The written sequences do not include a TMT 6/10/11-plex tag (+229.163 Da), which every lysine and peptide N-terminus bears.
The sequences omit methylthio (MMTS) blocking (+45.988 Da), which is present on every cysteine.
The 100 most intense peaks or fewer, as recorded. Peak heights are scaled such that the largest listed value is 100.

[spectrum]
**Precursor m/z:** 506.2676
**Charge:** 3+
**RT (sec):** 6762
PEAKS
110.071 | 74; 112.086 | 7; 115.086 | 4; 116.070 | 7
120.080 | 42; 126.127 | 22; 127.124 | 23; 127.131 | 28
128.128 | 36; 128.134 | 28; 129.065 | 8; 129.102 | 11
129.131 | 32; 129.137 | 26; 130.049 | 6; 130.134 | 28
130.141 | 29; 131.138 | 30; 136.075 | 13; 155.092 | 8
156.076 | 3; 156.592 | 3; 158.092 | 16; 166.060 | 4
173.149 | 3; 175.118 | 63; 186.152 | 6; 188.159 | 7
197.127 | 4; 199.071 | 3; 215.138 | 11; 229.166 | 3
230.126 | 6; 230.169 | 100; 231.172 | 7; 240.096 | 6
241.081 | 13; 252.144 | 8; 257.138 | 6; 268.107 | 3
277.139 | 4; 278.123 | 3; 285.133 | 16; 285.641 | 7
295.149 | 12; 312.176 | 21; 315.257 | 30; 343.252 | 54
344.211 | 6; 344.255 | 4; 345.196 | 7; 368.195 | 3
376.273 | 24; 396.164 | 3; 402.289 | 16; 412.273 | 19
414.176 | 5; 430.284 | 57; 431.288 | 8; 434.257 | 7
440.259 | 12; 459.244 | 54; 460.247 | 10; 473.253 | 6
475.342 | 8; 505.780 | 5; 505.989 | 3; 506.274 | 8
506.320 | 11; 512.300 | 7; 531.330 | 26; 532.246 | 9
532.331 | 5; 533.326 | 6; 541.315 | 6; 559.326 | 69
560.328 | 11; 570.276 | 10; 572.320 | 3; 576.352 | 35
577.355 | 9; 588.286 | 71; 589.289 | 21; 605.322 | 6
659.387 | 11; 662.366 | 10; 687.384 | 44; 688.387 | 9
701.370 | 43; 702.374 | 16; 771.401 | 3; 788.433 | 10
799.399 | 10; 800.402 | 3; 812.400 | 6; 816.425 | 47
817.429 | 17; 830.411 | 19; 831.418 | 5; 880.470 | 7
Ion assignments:
* 175.12 = y1 +R
* 312.18 = y2 +H
* 156.59 = y2 2+
* 459.24 = y3 +F
* 230.13 = y3 2+
* 588.29 = y4 +E
* 701.37 = y5 +L
* 830.41 = y6 +E
* 343.25 = b1 +L
* 430.28 = b2 +S
* 559.33 = b3 +E
* 687.38 = b4 +Q
* 816.43 = b5 +E
* 158.09 = y1-NH3
* 295.15 = y2-NH3
* 570.28 = y4-H2O
* 285.64 = y4-H2O 2+
* 812.40 = y6-H2O
* 412.27 = b2-H2O
* 541.32 = b3-H2O
* 799.40 = b5-NH3
* 315.26 = a1
* 402.29 = a2
* 531.33 = a3
* 659.39 = a4
* 788.43 = a5
* 257.14 = internal-FH-CO
* 285.13 = internal-FH
* 396.16 = internal-EFH-H2O
* 414.18 = internal-EFH
* 110.07 = imm(H)
* 112.09 = imm(R-NH3)
* 120.08 = imm(F)
* 230.17 = cleaved tag
* 126.13 = tag reporter
* 127.12 = tag reporter
* 127.13 = tag reporter
* 128.13 = tag reporter
* 128.13 = tag reporter
* 129.13 = tag reporter
* 129.14 = tag reporter
* 130.13 = tag reporter
* 130.14 = tag reporter
* 131.14 = tag reporter
* 231.17 = cleaved tag isotope
* 344.26 = b1 isotope
* 431.29 = b2 isotope
* 460.25 = y3 isotope
* 532.33 = a3 isotope
* 560.33 = b3 isotope
* 589.29 = y4 isotope
* 688.39 = b4 isotope
* 702.37 = y5 isotope
* 800.40 = b5-NH3 isotope
* 817.43 = b5 isotope
* 831.42 = y6 isotope
Hits: {"LSEQELEFHR": 0.99}
Modified residues: only the fixed ones; Chemical formula: C64[13C]4H106N17[15N]O21; Calculated mass: 1515.7884 Da; Error: -4.9 ppm; Intensity explained: 81%; Bond coverage: 9 of 9; Protein: MICOS complex subunit Mic60 (Immt, Q3KR86); Taxon: Rattus norvegicus; Order not fixed by the main ion series: none

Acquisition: Species in the dataset: Mus musculus and Rattus norvegicus. The study asks how soluble guanylyl cyclase (GC1) alpha subunit transfers nitrosothiols to other proteins (transnitrosation) under oxidative stress, including to oxidized thioredoxin 1 and RhoA. Cysteine S-nitrosation targets were identified by TMT-labelled quantitative proteomics with biotin-switch enrichment of modified peptides. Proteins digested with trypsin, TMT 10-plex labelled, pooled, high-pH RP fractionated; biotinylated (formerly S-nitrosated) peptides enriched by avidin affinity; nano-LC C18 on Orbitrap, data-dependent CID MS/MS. Cleavage enzyme: trypsin. The experiment used Q Exactive HF as its mass spectrometer.